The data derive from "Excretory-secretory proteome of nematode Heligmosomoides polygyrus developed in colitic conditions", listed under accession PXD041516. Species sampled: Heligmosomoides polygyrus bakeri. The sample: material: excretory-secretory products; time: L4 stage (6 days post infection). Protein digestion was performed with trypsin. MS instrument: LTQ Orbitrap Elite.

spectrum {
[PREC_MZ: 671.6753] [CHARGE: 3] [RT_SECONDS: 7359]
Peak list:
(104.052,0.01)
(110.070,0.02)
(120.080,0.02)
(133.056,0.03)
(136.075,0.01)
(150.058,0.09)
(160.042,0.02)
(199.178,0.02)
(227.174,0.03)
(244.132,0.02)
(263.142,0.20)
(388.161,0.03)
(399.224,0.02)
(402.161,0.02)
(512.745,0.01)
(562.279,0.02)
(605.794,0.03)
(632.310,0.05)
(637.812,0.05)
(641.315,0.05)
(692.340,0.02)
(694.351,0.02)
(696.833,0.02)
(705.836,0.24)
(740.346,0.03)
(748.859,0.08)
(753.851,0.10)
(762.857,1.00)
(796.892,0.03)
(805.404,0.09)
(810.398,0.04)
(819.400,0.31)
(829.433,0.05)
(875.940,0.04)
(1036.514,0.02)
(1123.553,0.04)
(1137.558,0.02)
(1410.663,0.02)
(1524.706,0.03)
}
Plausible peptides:
#1 SYHTLIDHGVSAENIILM (prob. 0.99)
Modified residues: none
Molecular formula: C89H141N23O28S
Monoisotopic mass: 2012.0037 Da
Bond coverage: 10 of 17
Observed mass: 2012.004 Da
Specificity: one end was not made by the enzyme
Residues the ladder does not order: S1-H3, T4-G9
Annotated peaks:
m/z 104.052: immonium M
m/z 110.070: immonium H
m/z 136.075: immonium Y
m/z 150.058: y1
m/z 227.174: internal LI
m/z 263.142: y2
m/z 388.161: b3
m/z 402.161: internal SAEN
m/z 512.745: b9++
m/z 562.279: b10++
m/z 605.794: b11++
m/z 632.310: b12-H2O++
m/z 641.315: b12++
m/z 696.833: b13-H2O++
m/z 705.836: b13++
m/z 753.851: b14-H2O++
m/z 762.857: b14++
m/z 810.398: b15-H2O++
m/z 819.400: b15++
m/z 875.940: b16++
m/z 1123.553: b10
m/z 1410.663: b13
m/z 1524.706: b14